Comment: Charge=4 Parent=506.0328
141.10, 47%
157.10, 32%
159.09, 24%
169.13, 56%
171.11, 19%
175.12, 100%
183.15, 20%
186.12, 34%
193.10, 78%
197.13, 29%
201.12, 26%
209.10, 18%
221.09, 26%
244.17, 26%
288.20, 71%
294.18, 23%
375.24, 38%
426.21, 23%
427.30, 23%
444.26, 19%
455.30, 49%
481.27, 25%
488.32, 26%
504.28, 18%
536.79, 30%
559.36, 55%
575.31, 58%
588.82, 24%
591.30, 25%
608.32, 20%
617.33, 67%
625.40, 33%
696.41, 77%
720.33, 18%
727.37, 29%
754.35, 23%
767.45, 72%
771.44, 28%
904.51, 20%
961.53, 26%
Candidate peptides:
1) [Carbamidomethyl]-KVAVIGYGSQGHAHALSLR - 75%
2) K[Carbamidomethyl]VAVIGYGSQGHAHALSLR - 10%
Protein match: Ketol-acid reductoisomerase (NADP(+)) (ilvC, A0ABY6IF96)
Fragment matches, assuming the first: 175.12 y1, 193.10 GY-CO internal, 696.41 y6, 767.45 y7, 288.20 y2, 617.33 y12++, 455.30 b4, 375.24 y3, 186.12 b1, 625.40 b6, 536.79 y10-NH3++, 727.37 y14++, 771.44 b7-NH3, 488.32 y4, 201.12 LS internal, 961.53 y9, 221.09 GY internal, 481.27 y9++, 588.82 y11++, 427.30 a4, 608.32 y12-H2O++, 904.51 y8, 171.11 VA internal, 209.10 HA internal

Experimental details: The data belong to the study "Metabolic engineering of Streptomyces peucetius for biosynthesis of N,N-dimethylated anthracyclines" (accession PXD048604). Material from Streptomyces peucetius subsp. caesius was analysed. Protease used: trypsin. Instrument: Q Exactive HF (fragmentation by HCD).